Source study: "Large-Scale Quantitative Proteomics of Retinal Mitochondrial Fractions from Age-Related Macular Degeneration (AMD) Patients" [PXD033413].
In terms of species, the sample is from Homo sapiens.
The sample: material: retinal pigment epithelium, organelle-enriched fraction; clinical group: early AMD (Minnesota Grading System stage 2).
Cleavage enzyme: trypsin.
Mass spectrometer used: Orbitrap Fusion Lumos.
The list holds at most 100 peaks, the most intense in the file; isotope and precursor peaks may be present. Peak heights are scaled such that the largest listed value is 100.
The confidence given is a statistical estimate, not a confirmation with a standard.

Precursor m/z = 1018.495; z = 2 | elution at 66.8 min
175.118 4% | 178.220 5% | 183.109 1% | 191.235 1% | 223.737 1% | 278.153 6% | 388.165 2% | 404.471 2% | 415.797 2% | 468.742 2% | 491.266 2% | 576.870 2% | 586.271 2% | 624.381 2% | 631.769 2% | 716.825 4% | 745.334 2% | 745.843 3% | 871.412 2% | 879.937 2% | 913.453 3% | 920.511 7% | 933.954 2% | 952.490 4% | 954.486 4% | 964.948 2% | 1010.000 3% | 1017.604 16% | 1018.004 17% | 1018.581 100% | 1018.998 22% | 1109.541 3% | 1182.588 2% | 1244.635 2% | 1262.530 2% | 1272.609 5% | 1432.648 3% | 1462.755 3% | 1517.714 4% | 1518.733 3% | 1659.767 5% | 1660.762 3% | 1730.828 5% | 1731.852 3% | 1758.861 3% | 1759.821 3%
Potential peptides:
1. GLPTVRPC[+57.0215]NNYC[+57.0215]LNVMK | 90%
PTMs: carbamidomethylation on C8 and carbamidomethylation on C12; Formula: C86H142N26O25S3; Calculated monoisotopic mass: 2034.9802 Da; Matched intensity: 16%; Backbone bonds with an ion: 7 of 16; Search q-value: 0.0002; Organism: Homo sapiens; Neutral mass: 2034.975 Da
Peak annotations: 278.15 y2, 388.17 internal C[+57.0215]LN, 491.27 y4, 624.38 b6, 716.83 b12(2+), 871.41 b15-17(2+), 879.94 b15(2+), 1010.00 p-17(2+), 1109.54 b10, 1272.61 b11, 1432.65 b12, 1659.77 b14, 1660.76 b14 iso1, 1758.86 b15